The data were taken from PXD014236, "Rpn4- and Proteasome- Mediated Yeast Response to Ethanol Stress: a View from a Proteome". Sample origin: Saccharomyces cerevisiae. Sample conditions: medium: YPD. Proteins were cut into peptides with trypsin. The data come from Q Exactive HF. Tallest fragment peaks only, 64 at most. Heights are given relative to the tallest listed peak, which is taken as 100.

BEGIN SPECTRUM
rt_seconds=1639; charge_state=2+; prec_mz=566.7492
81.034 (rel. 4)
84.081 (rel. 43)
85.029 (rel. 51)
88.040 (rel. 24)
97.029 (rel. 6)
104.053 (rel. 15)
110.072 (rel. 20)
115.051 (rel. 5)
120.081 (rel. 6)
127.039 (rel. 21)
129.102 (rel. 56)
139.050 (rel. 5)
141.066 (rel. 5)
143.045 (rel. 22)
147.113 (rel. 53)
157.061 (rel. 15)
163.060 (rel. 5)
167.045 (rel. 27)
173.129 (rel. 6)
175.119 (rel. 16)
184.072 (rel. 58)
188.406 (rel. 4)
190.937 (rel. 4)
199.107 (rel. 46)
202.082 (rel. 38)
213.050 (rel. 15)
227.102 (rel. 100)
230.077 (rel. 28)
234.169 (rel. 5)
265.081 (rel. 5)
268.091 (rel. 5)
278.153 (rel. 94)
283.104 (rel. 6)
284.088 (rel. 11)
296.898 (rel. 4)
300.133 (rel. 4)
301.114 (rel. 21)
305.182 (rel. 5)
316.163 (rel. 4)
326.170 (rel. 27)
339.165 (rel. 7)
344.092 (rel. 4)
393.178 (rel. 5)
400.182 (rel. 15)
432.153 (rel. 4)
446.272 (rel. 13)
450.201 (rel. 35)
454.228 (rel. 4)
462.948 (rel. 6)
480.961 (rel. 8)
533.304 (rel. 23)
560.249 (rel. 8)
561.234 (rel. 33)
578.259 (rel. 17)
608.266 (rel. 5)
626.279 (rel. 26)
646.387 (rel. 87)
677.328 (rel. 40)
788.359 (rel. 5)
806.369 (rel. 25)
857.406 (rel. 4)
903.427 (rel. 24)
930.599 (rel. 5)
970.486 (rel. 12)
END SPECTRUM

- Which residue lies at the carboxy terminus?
  Lysine, K.

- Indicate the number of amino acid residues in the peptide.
  Peptide length = 10 residues.

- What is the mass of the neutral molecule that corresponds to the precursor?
  Neutral mass = 2 × (m/z − 1.00728) = 1131.484 Da.

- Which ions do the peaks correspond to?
  147.113 y1, 278.153 y2, 393.178 y3, 450.201 y4, 578.259 y5, 677.328 y6, 339.165 y6^2, 806.369 y7, 903.427 y8, 230.077 b2, 129.102 y1-H2O, 560.249 y5-H2O, 561.234 y5-NH3, 788.359 y7-H2O, 213.050 b2-NH3, 202.082 a2, 301.114 internal QGD, 326.170 internal PEV, 400.182 internal VQGD, 432.153 internal QGDM, 454.228 internal PEVQ, 626.279 internal PEVQGD, 84.081 K-NH3 immonium, 88.040 D immonium, 104.053 M immonium

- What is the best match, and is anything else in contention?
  {"NDPEVQGDMK": "99%"}

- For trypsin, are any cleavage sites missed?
  No site was missed.

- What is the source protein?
  Heat shock protein SSA2 (SSA2, P10592), residues 77 to 86.